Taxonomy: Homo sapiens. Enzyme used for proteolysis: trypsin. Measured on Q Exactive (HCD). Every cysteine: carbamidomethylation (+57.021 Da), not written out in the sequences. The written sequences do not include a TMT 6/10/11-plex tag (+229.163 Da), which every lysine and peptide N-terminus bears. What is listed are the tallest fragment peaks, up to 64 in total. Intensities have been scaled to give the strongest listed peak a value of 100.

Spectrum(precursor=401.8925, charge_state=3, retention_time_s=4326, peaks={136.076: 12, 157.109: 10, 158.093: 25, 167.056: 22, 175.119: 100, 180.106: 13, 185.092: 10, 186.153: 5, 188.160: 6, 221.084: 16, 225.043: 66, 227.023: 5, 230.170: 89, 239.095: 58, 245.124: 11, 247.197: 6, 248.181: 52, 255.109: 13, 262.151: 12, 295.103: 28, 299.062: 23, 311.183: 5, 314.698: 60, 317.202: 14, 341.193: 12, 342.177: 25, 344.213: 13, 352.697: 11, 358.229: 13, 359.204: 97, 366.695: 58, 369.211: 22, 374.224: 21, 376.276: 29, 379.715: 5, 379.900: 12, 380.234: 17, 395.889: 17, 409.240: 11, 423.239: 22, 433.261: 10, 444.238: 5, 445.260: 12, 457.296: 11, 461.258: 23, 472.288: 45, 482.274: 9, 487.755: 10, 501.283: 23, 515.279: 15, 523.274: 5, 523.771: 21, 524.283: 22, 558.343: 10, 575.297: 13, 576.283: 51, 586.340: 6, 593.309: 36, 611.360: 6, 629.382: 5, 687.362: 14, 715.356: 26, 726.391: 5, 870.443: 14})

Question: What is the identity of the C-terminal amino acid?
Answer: It is arginine (R).

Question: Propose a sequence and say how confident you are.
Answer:
  SGSDRLPSR (near certain, 99%)

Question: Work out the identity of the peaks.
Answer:
157.109  y1-18
158.093  y1-17
175.119  y1
180.106  y3^2
185.092  int. PS
230.170  whole tag
245.124  y2-17
262.151  y2
314.698  y5^2
317.202  b1
341.193  y3-18
342.177  y3-17
359.204  y3
366.695  b5^2
374.224  b2
395.889  parent-18^3
423.239  b6^2
433.261  a3
444.238  y8^2
461.258  b3
472.288  y4
482.274  int. DRLP
515.279  b8^2
576.283  b4
611.360  y5-17
715.356  b5-17
726.391  y6-17
870.443  y8-17

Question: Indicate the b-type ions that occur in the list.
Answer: b1, b2, b3, b4, b5, b6 and b8.

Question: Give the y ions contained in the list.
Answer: y1, y2, y3, y4, y5 and y8.

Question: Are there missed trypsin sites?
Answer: missed=1; after R5.